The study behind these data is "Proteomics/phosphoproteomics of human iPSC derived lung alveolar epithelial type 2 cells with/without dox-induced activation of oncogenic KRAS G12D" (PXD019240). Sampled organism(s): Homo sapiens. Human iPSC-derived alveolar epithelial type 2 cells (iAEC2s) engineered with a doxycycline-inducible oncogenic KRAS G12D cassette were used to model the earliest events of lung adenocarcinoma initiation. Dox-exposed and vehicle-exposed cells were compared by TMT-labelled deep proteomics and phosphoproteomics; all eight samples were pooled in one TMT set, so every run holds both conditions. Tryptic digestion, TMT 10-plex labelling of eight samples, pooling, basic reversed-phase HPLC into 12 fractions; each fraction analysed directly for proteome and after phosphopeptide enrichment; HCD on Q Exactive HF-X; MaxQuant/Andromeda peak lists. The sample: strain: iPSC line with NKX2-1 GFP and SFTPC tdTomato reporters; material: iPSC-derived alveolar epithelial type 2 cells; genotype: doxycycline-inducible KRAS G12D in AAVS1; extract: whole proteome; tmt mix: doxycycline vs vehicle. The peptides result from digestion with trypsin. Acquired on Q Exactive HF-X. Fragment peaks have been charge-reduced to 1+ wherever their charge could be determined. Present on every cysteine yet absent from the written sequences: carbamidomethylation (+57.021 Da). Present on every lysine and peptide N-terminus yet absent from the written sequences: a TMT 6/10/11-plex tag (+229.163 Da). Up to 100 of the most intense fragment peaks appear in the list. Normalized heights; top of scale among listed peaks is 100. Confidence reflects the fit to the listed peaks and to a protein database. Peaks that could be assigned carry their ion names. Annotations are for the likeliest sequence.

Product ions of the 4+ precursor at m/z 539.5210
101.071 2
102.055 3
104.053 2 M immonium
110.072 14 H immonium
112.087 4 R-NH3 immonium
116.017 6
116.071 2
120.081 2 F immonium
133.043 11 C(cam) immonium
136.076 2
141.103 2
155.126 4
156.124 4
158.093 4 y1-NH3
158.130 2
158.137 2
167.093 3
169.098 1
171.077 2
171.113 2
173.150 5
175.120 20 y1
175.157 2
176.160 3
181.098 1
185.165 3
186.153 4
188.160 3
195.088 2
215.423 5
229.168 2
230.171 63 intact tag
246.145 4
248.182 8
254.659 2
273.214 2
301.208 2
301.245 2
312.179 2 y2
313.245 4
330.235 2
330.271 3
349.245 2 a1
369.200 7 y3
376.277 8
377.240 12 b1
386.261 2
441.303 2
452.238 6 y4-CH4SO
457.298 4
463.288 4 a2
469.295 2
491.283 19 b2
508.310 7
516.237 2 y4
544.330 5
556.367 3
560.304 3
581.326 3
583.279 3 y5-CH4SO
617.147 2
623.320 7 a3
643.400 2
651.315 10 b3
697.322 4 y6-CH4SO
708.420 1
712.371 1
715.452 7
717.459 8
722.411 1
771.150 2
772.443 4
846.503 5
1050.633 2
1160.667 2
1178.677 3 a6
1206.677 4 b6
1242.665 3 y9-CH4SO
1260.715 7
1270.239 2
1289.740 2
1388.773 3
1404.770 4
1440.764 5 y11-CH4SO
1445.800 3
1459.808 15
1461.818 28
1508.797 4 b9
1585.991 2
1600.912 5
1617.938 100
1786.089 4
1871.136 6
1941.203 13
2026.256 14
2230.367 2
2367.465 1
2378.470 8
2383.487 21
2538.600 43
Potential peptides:
1. FNCPTKSTNMM[+15.9949]GHR - 0.90
2. FNCPTKSTNM[+15.9949]MGHR - 0.05
Modifications: oxidation on M11 | Theoretical neutral mass: 2154.0538 Da | Precursor mass error: +0.5 ppm | Intensity explained: 32% | Bond coverage: 9 of 13 | Protein: Translocation protein SEC62 (SEC62, Q99442) | Position in protein: 30-43 | Species: Homo sapiens | Observed mass: 2154.055 Da